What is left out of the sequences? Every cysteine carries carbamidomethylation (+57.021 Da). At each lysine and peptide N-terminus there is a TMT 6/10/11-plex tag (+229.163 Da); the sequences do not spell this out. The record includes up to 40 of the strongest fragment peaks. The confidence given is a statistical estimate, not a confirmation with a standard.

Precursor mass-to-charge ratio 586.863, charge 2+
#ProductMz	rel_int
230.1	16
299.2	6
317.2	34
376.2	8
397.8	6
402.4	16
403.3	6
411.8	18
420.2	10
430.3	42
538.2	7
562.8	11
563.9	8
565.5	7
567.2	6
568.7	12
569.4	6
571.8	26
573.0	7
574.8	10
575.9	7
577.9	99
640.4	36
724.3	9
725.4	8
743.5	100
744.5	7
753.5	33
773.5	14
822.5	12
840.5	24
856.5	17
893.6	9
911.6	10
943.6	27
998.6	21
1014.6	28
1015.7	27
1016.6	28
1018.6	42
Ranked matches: {"SLPLISASR": 0.99}
Formula: C49[13C]4H94N13[15N]O15
Monoisotopic mass: 1171.7128 Da
Share of listed intensity explained: 57%
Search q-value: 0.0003
Measured neutral mass: 1171.711 Da
Order not shown by the fragments: P3-L4
Annotation: b1 317.2, a2 402.4, y4 420.2, b2 430.3, prec-H2O++ 577.9, b4 640.4, y7 743.5, y7 13C 744.5, b5 753.5, b6-H2O 822.5, b6 840.5, y8 856.5, b7-H2O 893.6, b7 911.6, b8 998.6

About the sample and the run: The biological material was derived from Homo sapiens. Sample details: fraction: 17. Cleaved with trypsin. Fragment spectra were generated by CID and measured on Orbitrap Fusion Lumos. Fragment masses are of low resolution, good to about 0.5 m/z.